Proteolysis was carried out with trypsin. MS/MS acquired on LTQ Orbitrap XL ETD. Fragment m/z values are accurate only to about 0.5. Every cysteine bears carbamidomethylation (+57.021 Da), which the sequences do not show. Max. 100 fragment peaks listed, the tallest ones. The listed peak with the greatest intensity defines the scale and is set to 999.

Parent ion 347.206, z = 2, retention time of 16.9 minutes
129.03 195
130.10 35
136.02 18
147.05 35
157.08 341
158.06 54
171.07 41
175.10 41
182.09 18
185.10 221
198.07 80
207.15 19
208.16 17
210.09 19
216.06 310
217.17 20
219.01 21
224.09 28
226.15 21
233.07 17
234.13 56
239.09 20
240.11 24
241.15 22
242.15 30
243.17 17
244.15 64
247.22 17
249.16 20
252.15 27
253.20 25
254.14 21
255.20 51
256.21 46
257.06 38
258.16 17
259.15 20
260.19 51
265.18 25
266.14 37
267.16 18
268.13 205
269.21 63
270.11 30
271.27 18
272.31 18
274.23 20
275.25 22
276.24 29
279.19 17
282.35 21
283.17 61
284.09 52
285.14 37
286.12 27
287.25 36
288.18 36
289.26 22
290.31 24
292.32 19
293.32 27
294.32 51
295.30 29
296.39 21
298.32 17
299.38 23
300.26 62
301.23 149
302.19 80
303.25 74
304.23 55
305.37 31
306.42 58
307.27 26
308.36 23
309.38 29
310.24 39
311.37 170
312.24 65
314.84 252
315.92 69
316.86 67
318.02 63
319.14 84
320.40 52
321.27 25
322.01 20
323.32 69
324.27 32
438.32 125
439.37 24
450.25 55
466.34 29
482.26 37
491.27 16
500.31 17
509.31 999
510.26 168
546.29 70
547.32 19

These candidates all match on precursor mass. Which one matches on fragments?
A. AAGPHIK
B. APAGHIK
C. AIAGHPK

Option C: AIAGHPK. The b and y ions that match come to 8 for A, 7 for B and 11 for C.

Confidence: good
Explained peaks:
  129.03 y1-H2O
  147.05 y1
  157.08 a2
  185.10 b2
  244.15 y2
  438.32 y4
  439.37 y4 isotope
  450.25 b5
  509.31 y5
  510.26 y5 isotope